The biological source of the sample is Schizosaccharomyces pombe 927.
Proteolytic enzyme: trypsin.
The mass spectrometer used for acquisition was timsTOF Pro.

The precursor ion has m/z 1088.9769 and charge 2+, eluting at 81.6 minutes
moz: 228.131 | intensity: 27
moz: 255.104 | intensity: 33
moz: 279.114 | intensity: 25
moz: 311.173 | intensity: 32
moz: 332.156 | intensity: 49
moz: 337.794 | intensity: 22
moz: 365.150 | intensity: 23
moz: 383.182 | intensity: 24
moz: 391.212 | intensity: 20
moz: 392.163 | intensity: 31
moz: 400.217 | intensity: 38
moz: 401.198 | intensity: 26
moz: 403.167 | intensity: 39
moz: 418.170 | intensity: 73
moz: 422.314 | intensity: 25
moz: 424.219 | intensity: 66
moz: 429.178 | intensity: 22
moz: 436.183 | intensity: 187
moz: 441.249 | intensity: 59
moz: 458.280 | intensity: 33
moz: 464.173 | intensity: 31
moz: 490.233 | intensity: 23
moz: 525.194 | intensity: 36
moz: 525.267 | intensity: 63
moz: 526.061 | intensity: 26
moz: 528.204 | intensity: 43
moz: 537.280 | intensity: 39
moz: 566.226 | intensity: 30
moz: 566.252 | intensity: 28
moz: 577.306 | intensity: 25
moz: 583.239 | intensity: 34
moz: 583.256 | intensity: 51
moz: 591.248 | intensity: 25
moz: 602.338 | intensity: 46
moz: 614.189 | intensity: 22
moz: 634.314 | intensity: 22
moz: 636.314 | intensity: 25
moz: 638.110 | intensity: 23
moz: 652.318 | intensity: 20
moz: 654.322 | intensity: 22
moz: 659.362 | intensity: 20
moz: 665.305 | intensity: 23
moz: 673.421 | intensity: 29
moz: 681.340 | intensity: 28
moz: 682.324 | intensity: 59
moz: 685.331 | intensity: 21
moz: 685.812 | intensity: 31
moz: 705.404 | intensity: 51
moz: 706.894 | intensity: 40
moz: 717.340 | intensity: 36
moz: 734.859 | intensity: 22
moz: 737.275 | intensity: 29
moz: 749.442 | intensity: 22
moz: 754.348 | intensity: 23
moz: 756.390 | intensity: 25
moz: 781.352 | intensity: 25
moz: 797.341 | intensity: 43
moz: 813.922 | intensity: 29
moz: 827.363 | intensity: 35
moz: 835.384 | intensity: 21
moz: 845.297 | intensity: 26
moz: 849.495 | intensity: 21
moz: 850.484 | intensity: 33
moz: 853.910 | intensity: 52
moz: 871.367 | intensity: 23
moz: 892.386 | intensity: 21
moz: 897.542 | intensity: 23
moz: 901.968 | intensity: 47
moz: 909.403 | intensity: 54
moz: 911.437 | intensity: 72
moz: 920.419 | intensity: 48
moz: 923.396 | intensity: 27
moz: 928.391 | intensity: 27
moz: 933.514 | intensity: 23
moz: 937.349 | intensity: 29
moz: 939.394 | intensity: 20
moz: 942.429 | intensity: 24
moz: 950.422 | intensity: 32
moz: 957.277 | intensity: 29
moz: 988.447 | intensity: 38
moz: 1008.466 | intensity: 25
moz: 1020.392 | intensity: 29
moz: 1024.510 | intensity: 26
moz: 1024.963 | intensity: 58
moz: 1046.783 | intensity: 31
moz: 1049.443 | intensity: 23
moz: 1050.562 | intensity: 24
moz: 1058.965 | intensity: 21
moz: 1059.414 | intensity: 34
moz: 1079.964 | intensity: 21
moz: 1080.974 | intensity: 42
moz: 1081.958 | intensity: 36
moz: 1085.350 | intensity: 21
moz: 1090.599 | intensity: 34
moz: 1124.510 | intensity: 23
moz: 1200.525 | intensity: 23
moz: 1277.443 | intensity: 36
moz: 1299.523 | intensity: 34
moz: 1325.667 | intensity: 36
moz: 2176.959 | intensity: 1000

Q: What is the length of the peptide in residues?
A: Number of residues: 18.

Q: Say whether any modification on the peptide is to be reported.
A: None.

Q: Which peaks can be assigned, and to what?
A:
537.280  y(4)
652.318  y(5)
781.352  y(6)
909.403  y(7)
1008.466  y(8)
950.422  y(16) 2+
365.150  b(3)
436.183  b(4)
583.256  b(5)
682.324  b(6)
797.341  b(7)
892.386  y(7)-NH3
418.170  b(4)-H2O
566.226  b(5)-NH3
665.305  b(6)-NH3
654.322  a(6)
1079.964  parent-H2O 2+
2176.959  parent

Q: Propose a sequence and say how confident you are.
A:
* YNSAFVDQEDVQEDFGWK, probability 0.99